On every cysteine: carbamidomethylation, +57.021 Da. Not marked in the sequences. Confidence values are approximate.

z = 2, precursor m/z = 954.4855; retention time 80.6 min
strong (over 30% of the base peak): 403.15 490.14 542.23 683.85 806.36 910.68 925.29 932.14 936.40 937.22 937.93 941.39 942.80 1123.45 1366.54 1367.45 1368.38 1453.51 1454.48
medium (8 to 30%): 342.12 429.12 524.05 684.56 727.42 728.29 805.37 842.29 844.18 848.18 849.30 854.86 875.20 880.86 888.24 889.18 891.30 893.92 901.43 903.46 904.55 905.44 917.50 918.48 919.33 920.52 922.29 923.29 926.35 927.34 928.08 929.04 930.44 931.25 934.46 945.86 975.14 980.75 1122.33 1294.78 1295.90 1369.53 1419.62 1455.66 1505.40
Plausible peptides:
1) LLDISPFGLM(+15.99)DSLSPMR	fairly high, 90%
Modified residues: oxidation on M10 | Elemental formula: C84H138N20O26S2 | Theoretical neutral mass: 1906.9533 Da | Precursor error: +1.7 ppm | Matched intensity: 26% | Residues whose order the peaks leave open: L1-D3, P6-F7, G8-M10, D11-L13, P15-R17
Ions assigned: [(342.12, "b3+"), (403.15, "y3+"), (490.14, "y4+"), (542.23, "b5+"), (683.85, "y12++"), (727.42, "y13++"), (805.37, "y7+"), (1122.33, "y10+"), (1366.54, "y12+"), (1367.45, "y12+ isotope"), (1453.51, "y13+")]

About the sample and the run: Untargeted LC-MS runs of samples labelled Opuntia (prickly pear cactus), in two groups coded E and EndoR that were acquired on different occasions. The protease here was trypsin. Tandem mass spectra were obtained by CID. Low-resolution MS/MS; allow 0.5 m/z on fragment masses.